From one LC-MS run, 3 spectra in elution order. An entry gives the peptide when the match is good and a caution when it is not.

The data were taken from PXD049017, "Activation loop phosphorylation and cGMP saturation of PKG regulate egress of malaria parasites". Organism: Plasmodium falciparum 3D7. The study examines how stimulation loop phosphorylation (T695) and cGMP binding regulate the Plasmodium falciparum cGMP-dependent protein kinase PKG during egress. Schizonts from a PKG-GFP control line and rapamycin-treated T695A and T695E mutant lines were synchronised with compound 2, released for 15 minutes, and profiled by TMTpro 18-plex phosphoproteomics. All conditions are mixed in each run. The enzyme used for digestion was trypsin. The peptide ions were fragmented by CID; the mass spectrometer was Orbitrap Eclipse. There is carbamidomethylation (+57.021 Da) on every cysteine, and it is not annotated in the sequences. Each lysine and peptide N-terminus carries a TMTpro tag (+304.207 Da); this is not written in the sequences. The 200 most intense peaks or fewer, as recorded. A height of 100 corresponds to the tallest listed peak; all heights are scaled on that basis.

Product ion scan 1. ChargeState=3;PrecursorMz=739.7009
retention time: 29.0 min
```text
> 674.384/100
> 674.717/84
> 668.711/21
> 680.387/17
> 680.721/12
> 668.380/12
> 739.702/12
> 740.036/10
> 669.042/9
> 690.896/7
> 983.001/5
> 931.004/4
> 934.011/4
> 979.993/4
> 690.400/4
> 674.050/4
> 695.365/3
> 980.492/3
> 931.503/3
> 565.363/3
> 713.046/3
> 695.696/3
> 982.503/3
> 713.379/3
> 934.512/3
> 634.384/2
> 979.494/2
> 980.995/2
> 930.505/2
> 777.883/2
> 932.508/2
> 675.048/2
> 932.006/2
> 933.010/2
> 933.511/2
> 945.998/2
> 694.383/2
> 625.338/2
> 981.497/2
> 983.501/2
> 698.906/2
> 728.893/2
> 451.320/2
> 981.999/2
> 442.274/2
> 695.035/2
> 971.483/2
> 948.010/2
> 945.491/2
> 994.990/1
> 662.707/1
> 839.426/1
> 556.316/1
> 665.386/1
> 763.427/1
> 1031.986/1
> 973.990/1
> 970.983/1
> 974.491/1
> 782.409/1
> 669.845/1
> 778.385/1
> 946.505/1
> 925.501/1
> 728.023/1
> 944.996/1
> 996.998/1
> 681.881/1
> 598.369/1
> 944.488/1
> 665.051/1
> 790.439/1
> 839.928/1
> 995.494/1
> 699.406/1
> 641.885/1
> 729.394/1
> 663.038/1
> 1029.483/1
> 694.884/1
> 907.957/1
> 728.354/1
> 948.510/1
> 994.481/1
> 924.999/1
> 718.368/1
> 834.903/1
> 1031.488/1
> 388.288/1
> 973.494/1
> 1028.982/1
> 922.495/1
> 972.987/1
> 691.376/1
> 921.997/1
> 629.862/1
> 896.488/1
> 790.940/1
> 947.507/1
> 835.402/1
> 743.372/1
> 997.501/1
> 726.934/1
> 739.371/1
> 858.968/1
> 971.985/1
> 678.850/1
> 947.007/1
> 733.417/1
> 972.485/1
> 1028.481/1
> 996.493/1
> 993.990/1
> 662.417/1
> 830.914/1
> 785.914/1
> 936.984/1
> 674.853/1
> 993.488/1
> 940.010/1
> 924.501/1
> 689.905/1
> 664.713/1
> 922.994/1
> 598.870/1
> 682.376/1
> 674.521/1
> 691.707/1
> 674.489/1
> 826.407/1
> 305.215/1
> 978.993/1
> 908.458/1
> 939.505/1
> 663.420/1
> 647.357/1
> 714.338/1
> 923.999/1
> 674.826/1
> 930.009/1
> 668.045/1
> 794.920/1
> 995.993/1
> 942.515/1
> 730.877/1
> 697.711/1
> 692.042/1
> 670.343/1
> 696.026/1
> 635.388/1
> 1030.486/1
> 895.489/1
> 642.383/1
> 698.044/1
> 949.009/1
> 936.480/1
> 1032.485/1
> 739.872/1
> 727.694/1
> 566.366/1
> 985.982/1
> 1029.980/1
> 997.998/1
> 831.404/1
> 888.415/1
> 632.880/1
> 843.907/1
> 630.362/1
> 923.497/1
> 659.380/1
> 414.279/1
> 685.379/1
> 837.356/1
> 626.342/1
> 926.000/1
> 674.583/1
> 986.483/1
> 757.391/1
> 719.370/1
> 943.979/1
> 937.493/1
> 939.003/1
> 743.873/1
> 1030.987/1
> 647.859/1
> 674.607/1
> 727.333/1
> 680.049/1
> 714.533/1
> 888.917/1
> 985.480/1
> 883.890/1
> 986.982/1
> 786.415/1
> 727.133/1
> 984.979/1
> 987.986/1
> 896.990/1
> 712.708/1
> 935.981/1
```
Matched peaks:
451.320 y1 +K
565.363 y2 +N
647.357 y5(2+) +KES[Phospho]
831.404 y8(2+) +S[Phospho]NS
888.415 y9(2+) +N
442.274 b1 +H
556.316 b2 +N
837.356 b4 +S[Phospho]N
678.850 b6(2+) +SK
743.372 b7(2+) +E
883.890 b9(2+) +S[Phospho]N
634.384 y3-H3PO4
714.338 y3-H2O
763.427 y4-H3PO4
598.369 y5-H3PO4(2+)
641.885 y6-H3PO4(2+)
681.881 y6-H2O(2+)
698.906 y7-H3PO4(2+)
782.409 y8-H3PO4(2+)
839.426 y9-H3PO4(2+)
625.338 b3-H3PO4
826.407 b5-H3PO4
629.862 b6-H3PO4(2+)
669.845 b6-H2O(2+)
694.383 b7-H3PO4(2+)
777.883 b8-H3PO4(2+)
834.903 b9-H3PO4(2+)
414.279 a1
739.702 prec(3+)
305.215 intact tag
566.366 y2 iso1
598.870 y5-H3PO4(2+) iso1
626.342 b3-H3PO4 iso1
630.362 b6-H3PO4(2+) iso1
635.388 y3-H3PO4 iso1
642.383 y6-H3PO4(2+) iso1
647.859 y5(2+) iso1
670.343 b6-H2O(2+) iso1
694.884 b7-H3PO4(2+) iso1
699.406 y7-H3PO4(2+) iso1
740.036 prec(3+) iso1
743.873 b7(2+) iso1
778.385 b8-H3PO4(2+) iso1
835.402 b9-H3PO4(2+) iso1
839.928 y9-H3PO4(2+) iso1
888.917 y9(2+) iso1
Peptide matches:
  HNS[Phospho]NSKES[Phospho]NK	80%
  HNSNS[Phospho]KES[Phospho]NK	5%

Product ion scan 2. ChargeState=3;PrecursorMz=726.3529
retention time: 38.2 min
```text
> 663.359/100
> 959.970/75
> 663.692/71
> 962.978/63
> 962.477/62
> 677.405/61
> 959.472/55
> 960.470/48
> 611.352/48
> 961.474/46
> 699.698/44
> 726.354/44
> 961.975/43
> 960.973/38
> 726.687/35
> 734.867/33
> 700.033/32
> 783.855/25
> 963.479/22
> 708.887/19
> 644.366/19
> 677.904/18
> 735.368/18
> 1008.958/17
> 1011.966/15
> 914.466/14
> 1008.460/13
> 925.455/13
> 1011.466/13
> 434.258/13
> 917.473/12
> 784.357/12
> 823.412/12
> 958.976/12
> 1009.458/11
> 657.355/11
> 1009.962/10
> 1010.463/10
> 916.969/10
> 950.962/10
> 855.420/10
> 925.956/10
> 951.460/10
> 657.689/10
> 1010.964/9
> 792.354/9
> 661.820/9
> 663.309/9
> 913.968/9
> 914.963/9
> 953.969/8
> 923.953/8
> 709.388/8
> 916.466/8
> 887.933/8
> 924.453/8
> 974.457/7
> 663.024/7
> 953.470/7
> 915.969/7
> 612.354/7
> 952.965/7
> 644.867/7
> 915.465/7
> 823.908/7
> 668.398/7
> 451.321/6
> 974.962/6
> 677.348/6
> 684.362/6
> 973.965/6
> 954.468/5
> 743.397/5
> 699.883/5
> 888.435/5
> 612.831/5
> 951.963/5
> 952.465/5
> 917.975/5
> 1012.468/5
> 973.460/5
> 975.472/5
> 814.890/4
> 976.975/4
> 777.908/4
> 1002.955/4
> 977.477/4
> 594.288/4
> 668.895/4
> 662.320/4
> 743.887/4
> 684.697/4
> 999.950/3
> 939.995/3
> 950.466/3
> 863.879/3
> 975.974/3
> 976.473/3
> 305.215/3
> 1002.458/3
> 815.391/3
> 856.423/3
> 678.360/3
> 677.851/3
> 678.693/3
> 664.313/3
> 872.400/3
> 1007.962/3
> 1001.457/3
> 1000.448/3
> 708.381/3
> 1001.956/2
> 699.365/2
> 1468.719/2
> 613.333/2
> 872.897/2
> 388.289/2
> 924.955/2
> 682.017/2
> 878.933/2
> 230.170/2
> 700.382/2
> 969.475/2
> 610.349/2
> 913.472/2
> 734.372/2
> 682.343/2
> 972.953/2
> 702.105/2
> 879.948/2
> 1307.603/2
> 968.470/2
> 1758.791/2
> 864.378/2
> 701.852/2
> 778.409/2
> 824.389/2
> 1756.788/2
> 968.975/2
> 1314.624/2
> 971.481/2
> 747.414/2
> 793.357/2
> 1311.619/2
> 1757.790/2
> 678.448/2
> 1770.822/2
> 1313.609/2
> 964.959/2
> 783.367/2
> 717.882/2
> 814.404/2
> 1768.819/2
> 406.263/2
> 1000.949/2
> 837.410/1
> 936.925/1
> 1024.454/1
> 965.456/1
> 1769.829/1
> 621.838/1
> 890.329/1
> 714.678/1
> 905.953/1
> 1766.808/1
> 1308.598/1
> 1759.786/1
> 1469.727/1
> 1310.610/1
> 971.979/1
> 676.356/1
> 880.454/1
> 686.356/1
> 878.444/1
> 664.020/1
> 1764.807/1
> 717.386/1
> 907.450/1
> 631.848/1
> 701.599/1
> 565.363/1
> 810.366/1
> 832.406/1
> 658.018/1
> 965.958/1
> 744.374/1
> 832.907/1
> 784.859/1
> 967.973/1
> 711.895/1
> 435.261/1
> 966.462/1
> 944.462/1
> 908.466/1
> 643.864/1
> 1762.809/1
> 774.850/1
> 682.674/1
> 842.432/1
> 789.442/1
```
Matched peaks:
451.321 y1 +K
611.352 y2 +C
855.420 y4 +ED
644.366 y5(2+) +K
708.887 y6(2+) +E
872.400 y8(2+) +CS[Phospho]
434.258 b1 +E
594.288 b2 +C
890.329 b4 +S[Phospho]E
661.820 b5(2+) +K
783.855 b7(2+) +ED
837.410 y4-H2O
699.883 y6-H2O(2+)
743.397 y7-H3PO4(2+)
823.412 y8-H3PO4(2+)
663.309 b3-H3PO4
792.354 b4-H3PO4
612.831 b5-H3PO4(2+)
677.348 b6-H3PO4(2+)
1468.719 b7-H3PO4
734.867 b7-H3PO4(2+)
774.850 b7-H2O(2+)
406.263 a1
726.354 prec(3+)
305.215 intact tag
435.261 b1 iso1
612.354 y2 iso1
613.333 b5-H3PO4(2+) iso1
644.867 y5(2+) iso1
662.320 b5(2+) iso1
677.851 b6-H3PO4(2+) iso1
700.382 y6-H2O(2+) iso1
709.388 y6(2+) iso1
726.687 prec(3+) iso1
735.368 b7-H3PO4(2+) iso1
784.357 b7(2+) iso1
784.859 b7(2+) iso2
793.357 b4-H3PO4 iso1
823.908 y8-H3PO4(2+) iso1
856.423 y4 iso1
872.897 y8(2+) iso1
1469.727 b7-H3PO4 iso1
Peptide matches:
  ECS[Phospho]EKEDCK	99%
Calculated mass: 2176.0363 Da | Mass error: +0.3 ppm | Explained intensity: 23%

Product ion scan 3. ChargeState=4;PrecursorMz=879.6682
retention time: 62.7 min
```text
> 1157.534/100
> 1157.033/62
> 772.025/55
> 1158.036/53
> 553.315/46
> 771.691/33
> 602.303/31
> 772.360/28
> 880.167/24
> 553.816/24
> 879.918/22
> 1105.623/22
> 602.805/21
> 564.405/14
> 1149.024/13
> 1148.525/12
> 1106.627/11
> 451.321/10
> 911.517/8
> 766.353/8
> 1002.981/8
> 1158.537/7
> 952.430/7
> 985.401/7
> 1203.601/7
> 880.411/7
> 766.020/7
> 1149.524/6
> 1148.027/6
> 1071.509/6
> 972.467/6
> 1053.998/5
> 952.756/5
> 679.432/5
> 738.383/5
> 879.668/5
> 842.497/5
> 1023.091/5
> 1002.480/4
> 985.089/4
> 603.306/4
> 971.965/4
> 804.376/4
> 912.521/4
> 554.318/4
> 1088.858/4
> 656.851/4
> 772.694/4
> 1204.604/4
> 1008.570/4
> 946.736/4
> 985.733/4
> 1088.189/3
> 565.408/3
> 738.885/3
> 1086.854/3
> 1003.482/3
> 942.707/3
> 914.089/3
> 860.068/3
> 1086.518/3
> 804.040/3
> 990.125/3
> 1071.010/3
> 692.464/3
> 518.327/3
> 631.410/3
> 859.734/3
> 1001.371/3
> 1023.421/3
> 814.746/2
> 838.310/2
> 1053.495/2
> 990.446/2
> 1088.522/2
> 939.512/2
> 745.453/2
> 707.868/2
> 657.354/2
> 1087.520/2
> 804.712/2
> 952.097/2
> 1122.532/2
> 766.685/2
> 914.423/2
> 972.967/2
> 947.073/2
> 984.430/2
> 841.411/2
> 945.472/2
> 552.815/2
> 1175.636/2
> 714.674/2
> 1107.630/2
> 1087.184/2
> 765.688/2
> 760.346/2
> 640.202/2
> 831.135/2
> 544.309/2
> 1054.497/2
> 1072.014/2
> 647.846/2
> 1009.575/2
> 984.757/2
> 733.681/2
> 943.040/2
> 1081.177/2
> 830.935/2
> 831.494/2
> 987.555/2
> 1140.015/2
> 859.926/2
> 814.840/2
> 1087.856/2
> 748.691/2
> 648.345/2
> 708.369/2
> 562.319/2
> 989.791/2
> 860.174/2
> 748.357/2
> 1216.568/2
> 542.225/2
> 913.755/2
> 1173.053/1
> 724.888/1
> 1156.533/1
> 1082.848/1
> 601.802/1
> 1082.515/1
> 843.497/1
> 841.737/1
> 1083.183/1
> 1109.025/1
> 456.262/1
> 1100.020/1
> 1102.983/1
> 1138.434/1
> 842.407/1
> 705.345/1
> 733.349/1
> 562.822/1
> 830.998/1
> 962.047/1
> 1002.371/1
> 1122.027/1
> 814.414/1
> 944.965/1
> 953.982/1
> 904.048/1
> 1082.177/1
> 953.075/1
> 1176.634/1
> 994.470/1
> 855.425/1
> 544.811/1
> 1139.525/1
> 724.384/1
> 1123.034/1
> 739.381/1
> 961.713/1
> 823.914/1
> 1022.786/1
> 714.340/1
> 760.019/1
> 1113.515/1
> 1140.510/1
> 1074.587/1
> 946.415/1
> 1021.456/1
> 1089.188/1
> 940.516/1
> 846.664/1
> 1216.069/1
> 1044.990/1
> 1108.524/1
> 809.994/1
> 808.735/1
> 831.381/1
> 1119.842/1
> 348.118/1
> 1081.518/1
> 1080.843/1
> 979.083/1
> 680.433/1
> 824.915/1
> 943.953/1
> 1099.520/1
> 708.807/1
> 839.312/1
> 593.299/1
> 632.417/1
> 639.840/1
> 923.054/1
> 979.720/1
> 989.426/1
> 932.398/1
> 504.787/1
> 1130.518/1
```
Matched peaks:
451.321 y1 +K
564.405 y2 +L
679.432 y3 +D
842.497 y4 +Y
1203.601 y7 +PPS[Phospho]
602.303 y7(2+)
518.327 b2 +NV
631.410 b3 +I
745.453 b4 +N
987.555 b6 +NQ
1074.587 b7 +S
1175.636 b8 +T
656.851 b9(2+) +H
738.383 b10(2+) +Y
823.914 b12(2+) +GN
944.965 b14(2+) +QN
1002.480 b15(2+) +D
1071.010 b16(2+) +H
714.340 b16(3+)
1099.520 b17(2+) +G
733.349 b17(3+)
1157.033 b18(2+) +D
771.691 b18(3+)
804.040 b19(3+) +P
946.415 b22(3+) +PS[Phospho]Y
911.517 y5-H3PO4
456.262 y5-H3PO4(2+)
1008.570 y6-H3PO4
504.787 y6-H3PO4(2+)
1105.623 y7-H3PO4
553.315 y7-H3PO4(2+)
593.299 y7-H2O(2+)
707.868 y10-H3PO4(2+)
971.965 y15-H3PO4(2+)
1053.495 y16-H3PO4(2+)
1122.027 y17-H3PO4(2+)
1216.069 y19-H3PO4(2+)
647.846 b9-H2O(2+)
1148.027 b18-H2O(2+)
1148.525 b18-NH3(2+)
879.668 prec(4+)
640.202 internal-PPS[Phospho]YD
553.816 y7-H3PO4(2+) iso1
554.318 y7-H3PO4(2+) iso2
565.408 y2 iso1
602.805 y7(2+) iso1
603.306 y7(2+) iso2
632.417 b3 iso1
648.345 b9-H2O(2+) iso1
657.354 b9(2+) iso1
680.433 y3 iso1
708.369 y10-H3PO4(2+) iso1
714.674 b16(3+) iso1
733.681 b17(3+) iso1
738.885 b10(2+) iso1
739.381 b10(2+) iso2
772.025 b18(3+) iso1
772.360 b18(3+) iso2
772.694 b18(3+) iso3
804.376 b19(3+) iso1
804.712 b19(3+) iso2
843.497 y4 iso1
912.521 y5-H3PO4 iso1
945.472 b14(2+) iso1
972.467 y15-H3PO4(2+) iso1
972.967 y15-H3PO4(2+) iso2
1002.981 b15(2+) iso1
1003.482 b15(2+) iso2
1009.575 y6-H3PO4 iso1
1053.998 y16-H3PO4(2+) iso1
1054.497 y16-H3PO4(2+) iso2
1071.509 b16(2+) iso1
1072.014 b16(2+) iso2
1100.020 b17(2+) iso1
1106.627 y7-H3PO4 iso1
1107.630 y7-H3PO4 iso2
1122.532 y17-H3PO4(2+) iso1
1123.034 y17-H3PO4(2+) iso2
1149.024 b18-NH3(2+) iso1
1149.524 b18-NH3(2+) iso2
1157.534 b18(2+) iso1
1158.036 b18(2+) iso2
1158.537 b18(2+) iso3
1176.634 b8 iso1
1204.604 y7 iso1
1216.568 y19-H3PO4(2+) iso1
Peptide matches:
  NVINNQSTHYGNQNDHGDPPS[Phospho]YDLK	99%
Calculated mass: 3514.6400 Da | Mass error: +1.1 ppm | Explained intensity: 73%